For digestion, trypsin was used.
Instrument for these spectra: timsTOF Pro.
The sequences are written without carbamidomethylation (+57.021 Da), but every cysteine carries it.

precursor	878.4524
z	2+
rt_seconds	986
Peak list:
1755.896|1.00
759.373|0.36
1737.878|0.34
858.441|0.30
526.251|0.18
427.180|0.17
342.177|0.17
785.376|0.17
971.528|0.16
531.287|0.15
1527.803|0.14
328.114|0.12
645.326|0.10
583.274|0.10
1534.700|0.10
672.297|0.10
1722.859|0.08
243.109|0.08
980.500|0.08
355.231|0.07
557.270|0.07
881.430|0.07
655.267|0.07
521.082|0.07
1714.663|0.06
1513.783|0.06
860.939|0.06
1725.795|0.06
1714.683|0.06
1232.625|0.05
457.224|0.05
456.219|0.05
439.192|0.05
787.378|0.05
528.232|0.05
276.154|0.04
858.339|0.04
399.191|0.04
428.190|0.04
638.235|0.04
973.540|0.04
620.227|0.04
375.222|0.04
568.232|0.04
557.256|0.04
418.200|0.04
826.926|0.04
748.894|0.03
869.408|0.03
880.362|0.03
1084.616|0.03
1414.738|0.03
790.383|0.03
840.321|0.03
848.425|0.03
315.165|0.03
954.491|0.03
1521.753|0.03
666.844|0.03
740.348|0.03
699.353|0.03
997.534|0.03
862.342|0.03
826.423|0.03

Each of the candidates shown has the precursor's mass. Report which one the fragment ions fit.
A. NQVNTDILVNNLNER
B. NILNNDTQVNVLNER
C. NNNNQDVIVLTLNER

(A)

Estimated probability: 0.99
Labelled peaks:
- b2, 243.109
- internal VNT, 315.165
- b3, 342.177
- y3, 418.200
- b4-NH3, 439.192
- b4, 456.219
- y4, 531.287
- b5, 557.270
- y5, 645.326
- b6-NH3, 655.267
- b6, 672.297
- y12-NH3++, 699.353
- y13-NH3++, 748.894
- y6, 759.373
- b7, 785.376
- y7, 858.441
- b8-NH3, 881.430
- y8-NH3, 954.491
- y8, 971.528
- b9-NH3, 980.500
- b9, 997.534
- y9, 1084.616
- y12, 1414.738
- y13, 1513.783
- precursor, 1755.896